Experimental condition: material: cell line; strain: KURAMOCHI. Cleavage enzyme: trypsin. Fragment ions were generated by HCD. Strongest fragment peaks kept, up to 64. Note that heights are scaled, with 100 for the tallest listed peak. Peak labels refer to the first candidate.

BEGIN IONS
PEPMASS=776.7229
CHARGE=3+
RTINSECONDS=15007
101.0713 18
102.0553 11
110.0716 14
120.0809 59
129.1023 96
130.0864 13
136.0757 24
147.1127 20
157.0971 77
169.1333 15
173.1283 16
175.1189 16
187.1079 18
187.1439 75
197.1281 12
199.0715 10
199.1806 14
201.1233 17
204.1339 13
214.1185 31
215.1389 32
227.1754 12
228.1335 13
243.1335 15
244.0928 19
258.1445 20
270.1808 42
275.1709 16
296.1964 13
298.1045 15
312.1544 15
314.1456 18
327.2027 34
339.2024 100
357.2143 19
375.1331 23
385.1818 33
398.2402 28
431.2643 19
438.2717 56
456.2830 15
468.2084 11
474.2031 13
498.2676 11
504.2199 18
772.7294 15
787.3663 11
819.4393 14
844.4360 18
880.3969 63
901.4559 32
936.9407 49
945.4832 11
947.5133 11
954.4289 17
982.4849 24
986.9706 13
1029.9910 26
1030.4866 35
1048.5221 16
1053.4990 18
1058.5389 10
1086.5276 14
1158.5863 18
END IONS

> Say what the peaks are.
y(1) (147.1127), y(2) (275.1709), y(4) (431.2643), y(8) (844.4360), y(9) (901.4559), y(10) (1048.5221), y(14)^2+ (787.3663), y(16)^2+ (880.3969), y(17)^2+ (936.9407), y(19)^2+ (1029.9910), y(20)^2+ (1086.5276), b(1) (157.0971), b(2) (270.1808), b(3) (357.2143), b(4) (456.2830), y(1)-17 (130.0864), y(2)-17 (258.1445), b(3)-18 (339.2024), b(4)-18 (438.2717), a(1) (129.1023), internal LS-28 (173.1283), internal SV (187.1079), internal LS (201.1233), internal VQ (228.1335), Imm-Q (101.0713), Imm-E (102.0553), Imm-H (110.0716), Imm-F (120.0809), y(19)^2+ isotope (1030.4866)

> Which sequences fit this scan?
[Carbamyl]-ILSVLGEC[Carbamidomethyl]LDHFGPGC[Carbamidomethyl]VGVQK - 99%

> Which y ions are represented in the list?
y1, y2, y4, y8, y9, y10, y14, y16, y17, y19 and y20.

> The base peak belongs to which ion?
Identity of m/z 339.2024: b(3)-18 - the first 3 residues (ILS), charge 1+ after loss of water.

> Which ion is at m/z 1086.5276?
mz=1086.5276; ion=y(20)^2+; description=the last 20 residues (LSVLGECLDHFGPGCVGVQK), charge 2+

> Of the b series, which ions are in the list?
b1, b2, b3 and b4.